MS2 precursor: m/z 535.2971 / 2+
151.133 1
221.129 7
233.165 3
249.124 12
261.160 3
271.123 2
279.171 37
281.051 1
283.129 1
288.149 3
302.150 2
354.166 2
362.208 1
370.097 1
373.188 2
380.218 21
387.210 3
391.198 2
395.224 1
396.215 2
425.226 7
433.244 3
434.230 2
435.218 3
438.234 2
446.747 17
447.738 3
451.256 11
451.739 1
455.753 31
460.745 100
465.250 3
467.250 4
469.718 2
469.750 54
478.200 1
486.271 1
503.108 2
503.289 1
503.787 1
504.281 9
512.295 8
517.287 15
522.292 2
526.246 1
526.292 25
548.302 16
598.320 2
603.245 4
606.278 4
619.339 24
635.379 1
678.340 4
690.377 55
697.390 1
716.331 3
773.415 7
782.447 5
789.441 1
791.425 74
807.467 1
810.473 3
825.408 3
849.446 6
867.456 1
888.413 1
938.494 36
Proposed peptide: MRFLAATFL, probability 0.99
Mods: none
Share of listed intensity explained: 77%
Backbone bonds with an ion: 7 of 8
Measured neutral mass: 1068.580 Da
Fragment matches: TF-CO internal 221.13; TF internal 249.12; y2-H2O 261.16; b2-NH3 271.12; y2 279.17; b2 288.15; y3-H2O 362.21; y3 380.22; b7-H2O++ 387.21; AATF internal 391.20; b7++ 396.22; y4-H2O 433.24; b3 435.22; y4 451.26; b8-H2O++ 460.75; b8++ 469.75; y5-H2O 504.28; y5 522.29; parent-H2O++ 526.29; b4 548.30; b5 619.34; y6 635.38; b6 690.38; b7-H2O 773.42; y7 782.45; b7 791.43; b8 938.49

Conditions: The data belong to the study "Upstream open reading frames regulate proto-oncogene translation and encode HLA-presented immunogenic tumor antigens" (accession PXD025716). The sample material stems from Homo sapiens. Sample conditions: material: CD34-enriched hematopoietic progenitor cells from mobilized blood; clinical group: benign (no hematological malignancy); extract: HLA class I peptides (W6/32 immunoaffinity); method: nano-LC-MS/MS, Orbitrap Fusion Lumos, CID, positive. Prep note: protease digestion skipped. Dissociation method: CID.